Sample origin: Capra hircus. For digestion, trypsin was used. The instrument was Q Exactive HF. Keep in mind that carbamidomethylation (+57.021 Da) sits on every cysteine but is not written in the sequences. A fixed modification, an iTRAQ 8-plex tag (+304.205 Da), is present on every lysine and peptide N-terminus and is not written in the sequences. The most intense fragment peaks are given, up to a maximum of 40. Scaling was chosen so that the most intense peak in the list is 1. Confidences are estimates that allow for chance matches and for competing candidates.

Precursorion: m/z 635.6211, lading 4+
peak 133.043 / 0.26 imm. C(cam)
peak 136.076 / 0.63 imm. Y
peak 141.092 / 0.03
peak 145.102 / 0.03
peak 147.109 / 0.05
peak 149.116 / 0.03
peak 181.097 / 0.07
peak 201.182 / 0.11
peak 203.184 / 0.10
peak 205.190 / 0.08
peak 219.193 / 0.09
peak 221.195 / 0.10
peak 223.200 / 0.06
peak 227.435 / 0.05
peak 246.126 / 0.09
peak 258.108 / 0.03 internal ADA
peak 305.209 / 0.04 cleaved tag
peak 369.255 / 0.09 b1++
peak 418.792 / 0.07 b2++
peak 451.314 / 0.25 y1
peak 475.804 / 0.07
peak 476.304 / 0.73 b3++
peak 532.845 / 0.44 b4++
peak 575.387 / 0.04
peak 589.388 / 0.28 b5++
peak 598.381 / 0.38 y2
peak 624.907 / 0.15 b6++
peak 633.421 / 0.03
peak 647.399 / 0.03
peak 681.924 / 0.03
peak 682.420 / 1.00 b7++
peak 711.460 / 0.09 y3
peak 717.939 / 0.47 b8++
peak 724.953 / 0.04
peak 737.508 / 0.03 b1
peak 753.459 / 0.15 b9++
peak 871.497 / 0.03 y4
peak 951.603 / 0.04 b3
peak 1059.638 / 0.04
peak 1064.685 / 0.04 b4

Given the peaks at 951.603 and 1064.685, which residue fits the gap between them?
Measured gap 113.082 versus residue mass 113.084: a match to leucine or isoleucine (L/I).

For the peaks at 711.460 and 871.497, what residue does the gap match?
The gap is 160.037, which matches cysteine (C) with carbamidomethylation, residue mass 160.031.

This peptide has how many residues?
Number of residues: 14.

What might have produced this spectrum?
KVDIIADAAYCIFK - 99%

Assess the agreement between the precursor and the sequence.
Computed m/z 635.6235, giving -3.7 ppm error.

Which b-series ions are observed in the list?
b1, b2, b3, b4, b5, b6, b7, b8 and b9.

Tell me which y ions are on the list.
y1, y2, y3 and y4.